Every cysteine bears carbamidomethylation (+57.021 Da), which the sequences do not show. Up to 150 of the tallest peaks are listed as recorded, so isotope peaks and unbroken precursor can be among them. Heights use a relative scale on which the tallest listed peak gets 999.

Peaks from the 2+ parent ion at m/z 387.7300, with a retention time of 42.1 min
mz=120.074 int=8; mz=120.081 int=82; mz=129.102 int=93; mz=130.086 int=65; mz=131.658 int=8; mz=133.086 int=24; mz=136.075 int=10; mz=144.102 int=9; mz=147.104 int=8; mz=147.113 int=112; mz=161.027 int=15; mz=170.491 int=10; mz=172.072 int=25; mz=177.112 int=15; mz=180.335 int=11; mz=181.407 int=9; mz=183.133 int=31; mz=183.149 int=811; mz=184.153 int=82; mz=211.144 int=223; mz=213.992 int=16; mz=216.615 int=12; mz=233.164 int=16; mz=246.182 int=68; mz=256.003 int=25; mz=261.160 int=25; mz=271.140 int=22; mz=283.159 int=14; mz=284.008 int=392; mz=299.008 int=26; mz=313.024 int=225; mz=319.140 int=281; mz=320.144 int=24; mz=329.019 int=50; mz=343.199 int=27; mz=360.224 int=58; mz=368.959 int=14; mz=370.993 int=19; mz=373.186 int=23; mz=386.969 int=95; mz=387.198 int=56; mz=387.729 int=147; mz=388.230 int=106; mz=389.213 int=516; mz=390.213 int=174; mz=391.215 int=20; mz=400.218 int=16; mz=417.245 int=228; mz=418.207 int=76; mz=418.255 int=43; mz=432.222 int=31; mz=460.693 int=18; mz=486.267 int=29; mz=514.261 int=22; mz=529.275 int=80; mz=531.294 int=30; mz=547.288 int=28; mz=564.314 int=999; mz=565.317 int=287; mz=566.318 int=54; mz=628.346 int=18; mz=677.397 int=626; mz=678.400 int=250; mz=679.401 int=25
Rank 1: PLFGNVK
Certainty: very strong, 99%
Alternative assignments: n/a
Modified residues: none; Precursor mass error: +2.4 ppm; Explained intensity: 72%; From protein: Fidgetin-like protein 1 (FIGNL1, Q6PIW4); Residues: 219-225; Precursor neutral mass: 773.445 Da; Stretches of unproven order: none
Matched peaks:
m/z 564.314: y5
m/z 183.149: a2
m/z 677.397: y6
m/z 565.317: y5 isotope
m/z 319.140: int FGN
m/z 678.400: y6 isotope
m/z 417.245: y4
m/z 211.144: b2
m/z 387.729: precursor(2+)
m/z 147.113: y1
m/z 388.230: precursor(2+) isotope
m/z 129.102: y1-H2O
m/z 184.153: a2 isotope
m/z 120.081: Imm-F
m/z 529.275: b5
m/z 418.207: int FGNV
m/z 246.182: y2
m/z 130.086: y1-NH3
m/z 360.224: y3
m/z 566.318: y5 2nd isotope
m/z 432.222: int LFGN
m/z 547.288: y5-NH3
m/z 343.199: y3-NH3
m/z 679.401: y6 2nd isotope
m/z 261.160: int LF
m/z 172.072: int GN
m/z 320.144: int FGN isotope
m/z 271.140: int GNV
m/z 628.346: b6
m/z 233.164: int LF-CO
m/z 400.218: y4-NH3

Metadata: Sampled organism(s): Homo sapiens. Method used for fragmentation: HCD.